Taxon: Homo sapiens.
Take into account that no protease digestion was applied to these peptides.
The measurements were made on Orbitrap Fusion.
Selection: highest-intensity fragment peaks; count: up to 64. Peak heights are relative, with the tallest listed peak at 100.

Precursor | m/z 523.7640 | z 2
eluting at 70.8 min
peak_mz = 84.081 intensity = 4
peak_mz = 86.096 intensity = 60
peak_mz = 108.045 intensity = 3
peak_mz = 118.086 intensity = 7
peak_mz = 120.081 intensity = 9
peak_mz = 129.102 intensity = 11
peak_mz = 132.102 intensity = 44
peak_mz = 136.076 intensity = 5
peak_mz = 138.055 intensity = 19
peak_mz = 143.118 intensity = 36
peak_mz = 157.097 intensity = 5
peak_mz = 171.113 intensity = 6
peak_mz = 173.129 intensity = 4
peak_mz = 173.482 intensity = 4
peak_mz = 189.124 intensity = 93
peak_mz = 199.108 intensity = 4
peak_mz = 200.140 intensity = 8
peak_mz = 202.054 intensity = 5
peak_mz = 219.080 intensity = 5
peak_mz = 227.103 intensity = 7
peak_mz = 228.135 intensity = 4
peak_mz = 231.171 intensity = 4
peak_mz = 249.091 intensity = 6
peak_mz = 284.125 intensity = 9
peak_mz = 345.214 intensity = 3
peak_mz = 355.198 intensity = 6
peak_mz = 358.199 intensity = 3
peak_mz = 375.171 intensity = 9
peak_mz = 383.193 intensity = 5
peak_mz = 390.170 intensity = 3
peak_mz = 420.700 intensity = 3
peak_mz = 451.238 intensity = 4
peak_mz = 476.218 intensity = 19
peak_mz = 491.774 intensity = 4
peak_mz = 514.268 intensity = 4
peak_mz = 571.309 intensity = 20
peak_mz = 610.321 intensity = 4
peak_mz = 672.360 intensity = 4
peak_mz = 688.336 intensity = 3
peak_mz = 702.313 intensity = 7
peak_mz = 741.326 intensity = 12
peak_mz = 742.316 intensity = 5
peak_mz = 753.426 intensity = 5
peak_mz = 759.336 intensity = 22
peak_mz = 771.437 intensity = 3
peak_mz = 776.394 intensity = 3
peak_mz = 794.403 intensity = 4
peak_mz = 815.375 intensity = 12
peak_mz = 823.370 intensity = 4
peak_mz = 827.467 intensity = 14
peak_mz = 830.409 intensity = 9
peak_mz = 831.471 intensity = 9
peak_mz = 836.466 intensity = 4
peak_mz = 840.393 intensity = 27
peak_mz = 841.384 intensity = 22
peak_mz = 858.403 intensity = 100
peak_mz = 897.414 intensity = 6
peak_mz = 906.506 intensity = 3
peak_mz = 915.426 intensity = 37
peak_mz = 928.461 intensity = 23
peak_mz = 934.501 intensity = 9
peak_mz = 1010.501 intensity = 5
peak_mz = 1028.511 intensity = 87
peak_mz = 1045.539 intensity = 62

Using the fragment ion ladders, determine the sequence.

Precursor (2+) at m/z 523.7640: neutral mass 1045.513 Da.

y ions, from the C-terminus, starting at water plus a proton (19.018):
y1 132.102: +113.084 = L/I
y2 189.124: +57.022 = G
y? 345.214: +156.090 = a gap, perhaps R, or G + V
y? 571.309: +226.095 = a gap, perhaps E + P
y? 672.360: +101.051 = T
From the last y ion to the whole peptide (MH+): 374.16 = residues not identified by this step

Beginning at a proton (1.007), read the b ions from the N-terminus:
b2 228.135: +227.128 = a gap, perhaps A + R, or L/I + N, or Q + V
b3 375.171: +147.036 = M(+15.99)
b4 476.218: +101.047 = T
b6 702.313: +226.095 = a gap, perhaps E + P
b7 759.336: +57.023 = G
b8 858.403: +99.067 = V
b9 915.426: +57.023 = G
Subtracting water and the last b ion from MH+: 113.08 = L/I

So far the sequence reads <227.128>M(ox)T<226.095>GVGL, with masses in place of the unread parts. Mass does not tell L from I, so L stands for either.

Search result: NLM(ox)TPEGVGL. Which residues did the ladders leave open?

- NL: calculated 227.127, observed 227.128
- PE: calculated 226.095, observed 226.095
The peptide's calculated mass is 1045.511 Da.

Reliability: near certain, 99%
Fragment annotation: immonium L/I (86.096) | internal GV-CO (129.102) | y1 (132.102) | internal GV (157.097) | y2-H2O (171.113) | y2 (189.124) | internal TP (199.108) | a2 (200.140) | internal PE (227.103) | b2 (228.135) | internal M(ox)T (249.091) | internal PEG (284.125) | y4 (345.214) | b3 (375.171) | internal PEGV (383.193) | b4 (476.218) | y6 (571.309) | y7 (672.360) | b6 (702.313) | b7-H2O (741.326) | b7-NH3 (742.316) | b7 (759.336) | b8-CH4SO (794.403) | a8 (830.409) | b8-H2O (840.393) | b8-NH3 (841.384) | b8 (858.403) | b9-H2O (897.414) | b9 (915.426)